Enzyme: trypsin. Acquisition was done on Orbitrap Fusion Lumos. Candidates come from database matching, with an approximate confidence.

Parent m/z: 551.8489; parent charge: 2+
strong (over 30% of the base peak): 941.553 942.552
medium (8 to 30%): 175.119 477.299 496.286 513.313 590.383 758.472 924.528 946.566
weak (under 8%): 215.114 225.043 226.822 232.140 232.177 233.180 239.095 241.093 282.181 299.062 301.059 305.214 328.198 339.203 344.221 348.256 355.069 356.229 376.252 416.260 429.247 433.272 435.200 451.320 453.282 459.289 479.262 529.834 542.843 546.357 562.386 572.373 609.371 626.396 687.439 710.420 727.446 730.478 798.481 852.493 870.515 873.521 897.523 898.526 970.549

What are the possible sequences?
[TMTpro]-ATLPAIGR 0.99

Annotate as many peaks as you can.
m/z 175.119: y1
m/z 232.140: y2
m/z 416.260: y4
m/z 513.313: y5
m/z 626.396: y6
m/z 727.446: y7
m/z 376.252: b1
m/z 477.299: b2
m/z 590.383: b3
m/z 687.439: b4
m/z 758.472: b5
m/z 215.114: y2-NH3
m/z 328.198: y3-NH3
m/z 496.286: y5-NH3
m/z 609.371: y6-NH3
m/z 710.420: y7-NH3
m/z 459.289: b2-H2O
m/z 572.373: b3-H2O
m/z 348.256: a1
m/z 562.386: a3
m/z 730.478: a5
m/z 542.843: p-H2O(2+)
m/z 282.181: int. LPA
m/z 339.203: int. PAIG
m/z 305.214: intact tag

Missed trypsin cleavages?
It has none.

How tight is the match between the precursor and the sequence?
Theory gives m/z 551.8488; the error is then +0.1 ppm.

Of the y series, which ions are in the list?
y1, y2, y4, y5, y6 and y7.